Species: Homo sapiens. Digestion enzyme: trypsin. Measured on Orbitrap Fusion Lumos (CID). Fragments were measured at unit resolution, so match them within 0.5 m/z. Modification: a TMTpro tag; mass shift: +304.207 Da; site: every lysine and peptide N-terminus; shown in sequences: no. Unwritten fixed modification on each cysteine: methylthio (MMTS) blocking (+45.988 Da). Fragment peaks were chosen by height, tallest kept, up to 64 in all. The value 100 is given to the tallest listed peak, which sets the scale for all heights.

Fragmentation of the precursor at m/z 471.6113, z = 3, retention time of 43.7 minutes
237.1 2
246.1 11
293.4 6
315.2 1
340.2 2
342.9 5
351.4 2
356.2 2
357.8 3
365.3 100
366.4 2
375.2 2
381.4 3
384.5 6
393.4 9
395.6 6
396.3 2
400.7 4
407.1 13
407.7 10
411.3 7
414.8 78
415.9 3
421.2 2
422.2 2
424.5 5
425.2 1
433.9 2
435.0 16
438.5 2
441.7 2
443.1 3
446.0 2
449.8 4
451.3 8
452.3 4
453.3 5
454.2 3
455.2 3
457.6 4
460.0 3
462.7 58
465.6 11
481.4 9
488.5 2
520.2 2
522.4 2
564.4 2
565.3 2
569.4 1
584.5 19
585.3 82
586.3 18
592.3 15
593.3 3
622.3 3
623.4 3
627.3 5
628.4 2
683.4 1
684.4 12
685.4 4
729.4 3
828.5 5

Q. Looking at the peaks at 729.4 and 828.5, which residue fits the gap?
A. Spacing 99.1 -> valine (V), residue mass 99.1.

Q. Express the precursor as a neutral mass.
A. 1411.812 Da, from (m/z − 1.00728) × 3.

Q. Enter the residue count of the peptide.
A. It has 10 residues.

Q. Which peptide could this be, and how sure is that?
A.
* TSVHVPLEAR, 0.99

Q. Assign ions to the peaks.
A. y2 +AR at 246.1, y3 +E at 375.2, y5 +PL at 585.3, y5++ at 293.4, y6 +V at 684.4, y6++ at 342.9, y7++ +H at 411.3, b3 +TSV at 592.3, b4 +H at 729.4, b4++ at 365.3, b5 +V at 828.5, b5++ at 414.8, b8++ +PLE at 584.5, p-H2O+++ at 465.6, y5 isotope at 586.3, b3 isotope at 593.3, y6 isotope at 685.4

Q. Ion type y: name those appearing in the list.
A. y2, y3, y5, y6 and y7.

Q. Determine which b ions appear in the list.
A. b3, b4, b5 and b8.

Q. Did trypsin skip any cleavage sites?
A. No, none.

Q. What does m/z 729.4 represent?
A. Ion b4 is the peak at m/z 729.4: the first 4 residues (TSVH), charge 1+.